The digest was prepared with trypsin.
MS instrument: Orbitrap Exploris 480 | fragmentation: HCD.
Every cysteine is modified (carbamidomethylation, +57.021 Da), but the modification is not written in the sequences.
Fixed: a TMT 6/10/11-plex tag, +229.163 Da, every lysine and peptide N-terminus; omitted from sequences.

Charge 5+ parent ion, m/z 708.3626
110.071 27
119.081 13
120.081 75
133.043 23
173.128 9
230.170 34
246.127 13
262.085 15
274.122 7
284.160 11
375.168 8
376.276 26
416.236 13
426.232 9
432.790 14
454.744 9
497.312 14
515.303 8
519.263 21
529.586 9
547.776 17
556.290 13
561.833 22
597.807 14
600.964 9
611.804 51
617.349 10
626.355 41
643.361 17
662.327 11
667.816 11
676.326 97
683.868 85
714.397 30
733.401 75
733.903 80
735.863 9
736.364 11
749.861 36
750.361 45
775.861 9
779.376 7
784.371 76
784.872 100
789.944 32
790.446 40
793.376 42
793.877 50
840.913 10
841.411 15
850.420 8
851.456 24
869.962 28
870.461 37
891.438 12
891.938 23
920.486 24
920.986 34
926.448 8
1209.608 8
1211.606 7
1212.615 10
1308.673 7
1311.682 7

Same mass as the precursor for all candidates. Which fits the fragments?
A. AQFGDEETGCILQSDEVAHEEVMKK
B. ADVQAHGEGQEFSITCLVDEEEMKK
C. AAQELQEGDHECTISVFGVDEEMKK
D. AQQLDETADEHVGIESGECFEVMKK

Option B. Matched ions (b and y): 2 for A, 23 for B, 4 for C and 2 for D.

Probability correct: 99%
Ion assignments: b_13-H2O 2+ iso1 784.872, b_11 2+ 676.326, y_7 2+ 683.868, y_8 2+ iso1 733.903, b_13-H2O 2+ 784.371, immonium F 120.081, y_8 2+ 733.401, b_10 2+ 611.804, b_13 2+ iso1 793.877, b_12 2+ iso1 750.361, b_13 2+ 793.376, y_6 2+ 626.355, y_9 2+ iso1 790.446, y_10 2+ iso1 870.461, b_12 2+ 749.861, y_11 2+ iso1 920.986, cleaved tag 230.170, y_9 2+ 789.944, b_5 714.397, y_10 2+ 869.962, immonium H 110.071, y_1 376.276, y_11 2+ 920.486, b_6 851.456, immonium C(cam) 133.043, y_5 2+ 561.833, b_8 2+ 519.263, b_9 2+ 547.776, b_4 643.361, b_14-NH3 2+ 841.411, internal TC 262.085, y_4 2+ 497.312, y_3 2+ 432.790, internal CL-CO 246.127, b_2 416.236, b_11-NH3 2+ 667.816, b_14-H2O 2+ 840.913, y_6-H2O 2+ 617.349, b_7 2+ 454.744, b_6 2+ 426.232, internal ITC 375.168, b_3 515.303, internal CL 274.122